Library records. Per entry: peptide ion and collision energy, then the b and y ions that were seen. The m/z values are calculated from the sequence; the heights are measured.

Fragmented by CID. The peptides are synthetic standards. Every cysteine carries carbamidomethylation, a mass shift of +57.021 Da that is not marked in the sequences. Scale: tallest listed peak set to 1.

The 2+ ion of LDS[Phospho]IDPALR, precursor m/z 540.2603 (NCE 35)
```
175.119 | 0.050 [y1]
228.650 | 0.020 [y4²⁺]
229.118 | 0.210 [b2]
286.164 | 0.020 [y5²⁺]
288.203 | 0.060 [y2]
342.706 | 0.010 [y6²⁺]
359.240 | 0.050 [y3]
396.117 | 0.110 [b3]
426.205 | 0.020 [y7²⁺]
456.293 | 1.000 [y4]
483.718 | 0.130 [y8²⁺]
509.201 | 0.090 [b4]
571.320 | 0.790 [y5]
624.228 | 0.450 [b5]
684.404 | 0.150 [y6]
721.280 | 0.010 [b6]
792.318 | 0.010 [b7]
851.402 | 0.220 [y7]
905.402 | 0.050 [b8]
966.429 | 0.050 [y8]
```

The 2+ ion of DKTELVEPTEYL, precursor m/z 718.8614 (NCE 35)
```
295.165 | 0.060 [y2]
456.737 | 0.010 [b8²⁺]
474.219 | 0.030 [b4]
571.782 | 0.030 [b10²⁺]
587.304 | 0.070 [b5]
622.308 | 0.480 [y5]
653.314 | 0.260 [b11²⁺]
661.348 | 0.010 [y11²⁺]
686.372 | 1.000 [b6]
751.351 | 0.780 [y6]
815.415 | 0.390 [b7]
850.419 | 0.060 [y7]
963.503 | 0.040 [y8]
1013.515 | 0.030 [b9]
1142.558 | 0.160 [b10]
1193.594 | 0.020 [y10]
1305.621 | 0.020 [b11]
```

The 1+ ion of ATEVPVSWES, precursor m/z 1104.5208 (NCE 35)
```
401.203 | 0.010 [b4]
498.256 | 0.030 [b5]
508.204 | 0.030 [y4]
597.324 | 0.160 [b6]
684.356 | 0.110 [b7]
704.325 | 1.000 [y6]
803.393 | 0.030 [y7]
870.436 | 0.440 [b8]
999.478 | 0.780 [b9]
```

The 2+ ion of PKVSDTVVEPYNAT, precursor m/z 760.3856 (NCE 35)
```
305.146 | 0.020 [y3]
325.223 | 0.020 [b3]
412.255 | 0.020 [b4]
468.209 | 0.020 [y4]
526.785 | 0.020 [b10²⁺]
527.282 | 0.070 [b5]
565.262 | 0.580 [y5]
608.316 | 0.010 [b11²⁺]
628.330 | 0.100 [b6]
665.338 | 0.130 [b12²⁺]
694.304 | 0.230 [y6]
700.856 | 0.370 [b13²⁺]
711.859 | 0.020 [y13²⁺]
727.398 | 0.280 [b7]
793.373 | 0.060 [y7]
826.467 | 0.590 [b8]
892.441 | 0.030 [y8]
955.509 | 1.000 [b9]
993.489 | 0.040 [y9]
1052.562 | 0.010 [b10]
1215.626 | 0.100 [b11]
1294.616 | 0.010 [y12]
1329.668 | 0.020 [b12]
```